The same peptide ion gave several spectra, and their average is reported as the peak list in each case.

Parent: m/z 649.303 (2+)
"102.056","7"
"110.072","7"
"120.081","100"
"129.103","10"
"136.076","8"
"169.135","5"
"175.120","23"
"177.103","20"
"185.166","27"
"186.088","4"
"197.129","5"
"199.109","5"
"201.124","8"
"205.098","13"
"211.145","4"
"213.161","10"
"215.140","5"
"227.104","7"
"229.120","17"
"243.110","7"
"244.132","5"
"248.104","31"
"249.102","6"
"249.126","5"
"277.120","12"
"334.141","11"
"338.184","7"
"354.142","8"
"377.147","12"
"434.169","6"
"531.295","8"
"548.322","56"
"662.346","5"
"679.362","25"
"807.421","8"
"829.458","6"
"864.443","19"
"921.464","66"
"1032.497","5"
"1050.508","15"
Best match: [+43.0058]-GFEGGQMPLYR [99%]
PTMs: carbamylation on the N-terminus
Elemental formula: C57H84N16O17S
Calculated mass: 1296.5921 Da
Matched intensity: 72%
Bonds covered: 8 of 10
Residues whose order the peaks leave open: G1-F2, P8-L9
Assigned peaks: {"immonium E": 102.056, "immonium F": 120.081, "immonium Y": 136.076, "y1": 175.120, "int(GQ)": 186.088, "int(PL)": 211.145, "int(GGQ)": 243.110, "b2": 248.104, "int(FE-CO)": 249.126, "int(FE)": 277.120, "int(FEG)": 334.141, "y2": 338.184, "b3": 377.147, "b4": 434.169, "y4-NH3": 531.295, "y4": 548.322, "y5": 679.362, "y6": 807.421, "y7": 864.443, "y8": 921.464, "y9-H2O": 1032.497, "y9": 1050.508}

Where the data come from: Sample from Escherichia coli. The spectra were recorded with HCD fragmentation.